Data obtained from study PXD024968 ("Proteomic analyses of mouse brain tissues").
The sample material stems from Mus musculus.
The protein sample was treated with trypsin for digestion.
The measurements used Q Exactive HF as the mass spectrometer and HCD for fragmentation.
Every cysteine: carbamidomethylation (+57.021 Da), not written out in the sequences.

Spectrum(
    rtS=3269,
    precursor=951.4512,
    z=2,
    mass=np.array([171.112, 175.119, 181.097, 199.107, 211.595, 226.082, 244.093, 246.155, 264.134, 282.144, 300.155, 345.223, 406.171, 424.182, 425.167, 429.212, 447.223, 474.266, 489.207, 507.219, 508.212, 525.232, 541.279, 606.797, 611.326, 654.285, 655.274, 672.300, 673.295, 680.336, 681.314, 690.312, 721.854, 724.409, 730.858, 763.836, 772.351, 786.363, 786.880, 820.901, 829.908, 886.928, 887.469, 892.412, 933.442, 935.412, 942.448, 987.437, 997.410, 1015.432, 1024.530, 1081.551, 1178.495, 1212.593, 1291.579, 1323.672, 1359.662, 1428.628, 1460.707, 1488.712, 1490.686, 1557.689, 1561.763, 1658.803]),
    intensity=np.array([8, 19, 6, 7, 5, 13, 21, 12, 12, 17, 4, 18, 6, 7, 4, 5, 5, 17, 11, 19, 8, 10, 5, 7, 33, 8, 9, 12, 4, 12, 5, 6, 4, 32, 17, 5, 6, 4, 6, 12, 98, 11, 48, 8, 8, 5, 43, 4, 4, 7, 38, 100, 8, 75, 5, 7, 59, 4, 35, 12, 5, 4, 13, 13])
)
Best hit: ENPTTFMGHYLHEVAR, probability 99%
Molecular formula: C84H124N24O25S | Monoisotopic mass: 1900.8890 Da | Error: -0.6 ppm | Protein: Albumin (Alb, P07724) | Organism: Mus musculus | Neutral mass: 1900.888 Da | Order not shown by the fragments: none
Fragment ions:
1081.551 → y9
829.908 → y14 2+
1212.593 → y10
1359.662 → y11
887.469 → y7
942.448 → precursor-H2O 2+
1024.530 → y8
1460.707 → y12
611.326 → y5
724.409 → y6
244.093 → b2
175.119 → y1
345.223 → y3
730.858 → y12 2+
282.144 → internal PTT-H2O
474.266 → y4
1658.803 → y14
226.082 → b2-H2O
1561.763 → y13
820.901 → y14-H2O 2+
672.300 → b6-H2O
680.336 → y11 2+
246.155 → y2
886.928 → y15 2+
525.232 → b5-H2O
171.112 → internal VA
1178.495 → b10
1015.432 → b9
424.182 → b4-H2O
606.797 → y10 2+
199.107 → internal PT
181.097 → internal PT-H2O
690.312 → b6
541.279 → y9 2+
1291.579 → b11
447.223 → internal PTTF
1557.689 → b13
997.410 → b9-H2O
425.167 → b4-NH3
721.854 → y12-H2O 2+
1428.628 → b12
300.155 → internal PTT
987.437 → a9